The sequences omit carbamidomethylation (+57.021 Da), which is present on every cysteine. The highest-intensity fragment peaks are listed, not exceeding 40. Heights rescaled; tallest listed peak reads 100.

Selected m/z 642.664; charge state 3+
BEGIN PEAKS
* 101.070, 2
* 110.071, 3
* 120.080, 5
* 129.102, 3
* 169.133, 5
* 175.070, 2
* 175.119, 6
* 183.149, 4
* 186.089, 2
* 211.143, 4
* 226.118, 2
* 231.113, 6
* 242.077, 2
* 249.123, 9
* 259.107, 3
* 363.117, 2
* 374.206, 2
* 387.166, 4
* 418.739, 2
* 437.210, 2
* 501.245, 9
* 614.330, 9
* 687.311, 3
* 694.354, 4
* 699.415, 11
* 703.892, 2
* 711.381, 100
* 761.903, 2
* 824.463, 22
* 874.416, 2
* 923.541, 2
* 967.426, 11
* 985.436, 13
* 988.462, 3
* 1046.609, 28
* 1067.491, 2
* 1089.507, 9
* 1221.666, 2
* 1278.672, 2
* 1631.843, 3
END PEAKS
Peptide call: EFQDKGPNSVLPLYYR (confident)
Calculated mass: 1924.9683 Da; Intensity explained: 68%; Bonds covered: 9 of 15; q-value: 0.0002; Neutral mass: 1924.970 Da
Peak identities:
- y1, 175.119
- y3, 501.245
- y4, 614.330
- y5, 711.381
- y6, 824.463
- y7, 923.541
- y10, 1221.666
- y11, 1278.672
- y12^2, 703.892
- y5-NH3, 694.354
- y14-H2O, 1631.843
- b2-H2O, 259.107
- b3-H2O, 387.166
- b6-H2O, 687.311
- b9-H2O, 985.436
- a2, 249.123
- internal LP-CO, 183.149
- internal LP, 211.143
- internal PLY, 374.206
- immonium Q, 101.070
- immonium F, 120.080

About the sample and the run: Digestion enzyme: trypsin. Instrument of acquisition: Orbitrap Fusion Lumos.